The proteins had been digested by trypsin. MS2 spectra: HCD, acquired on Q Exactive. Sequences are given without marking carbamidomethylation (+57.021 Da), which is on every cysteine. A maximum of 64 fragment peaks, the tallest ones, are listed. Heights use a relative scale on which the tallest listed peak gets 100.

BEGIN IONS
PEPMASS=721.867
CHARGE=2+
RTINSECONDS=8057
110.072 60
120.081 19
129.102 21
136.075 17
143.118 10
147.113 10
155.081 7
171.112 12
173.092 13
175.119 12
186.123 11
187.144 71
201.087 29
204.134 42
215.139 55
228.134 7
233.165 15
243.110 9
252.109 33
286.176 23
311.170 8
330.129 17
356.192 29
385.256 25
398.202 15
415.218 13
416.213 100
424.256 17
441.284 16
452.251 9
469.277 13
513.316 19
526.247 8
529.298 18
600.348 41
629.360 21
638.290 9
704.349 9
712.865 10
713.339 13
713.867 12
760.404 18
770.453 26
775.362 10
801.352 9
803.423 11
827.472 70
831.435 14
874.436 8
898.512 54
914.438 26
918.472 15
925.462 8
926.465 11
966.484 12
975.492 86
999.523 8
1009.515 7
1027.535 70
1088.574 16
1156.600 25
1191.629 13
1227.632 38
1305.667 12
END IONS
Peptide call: HNGSLEYLLPDGK [0.99]
PTMs: none | Molecular formula: C64H99N17O21 | Theoretical neutral mass: 1441.7201 Da | Bond coverage: 8 of 12 | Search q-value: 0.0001 | Neutral mass: 1441.719 Da
Fragment assignments: 147.11 -> y1 | 204.13 -> y2 | 416.21 -> y4 | 529.30 -> y5 | 1191.63 -> y11 | 1305.67 -> y12 | 252.11 -> b2 | 638.29 -> b6 | 801.35 -> b7 | 914.44 -> b8 | 129.10 -> y1-H2O | 186.12 -> y2-H2O | 398.20 -> y4-H2O | 1009.52 -> b9-H2O | 712.87 -> precursor-H2O++ | 110.07 -> imm. H | 136.08 -> imm. Y
Probably co-isolated: TLAEEAGGLSGAPLR (2+, m/z 721.38): 175.12 -> y1 | 215.14 -> b2 | 286.18 -> b3 | 385.26 -> y3 | 415.22 -> b4 | 513.32 -> y5 | 600.35 -> y6 | 770.45 -> y8 | 827.47 -> y9 | 898.51 -> y10 | 1156.60 -> y12 | 1227.63 -> y13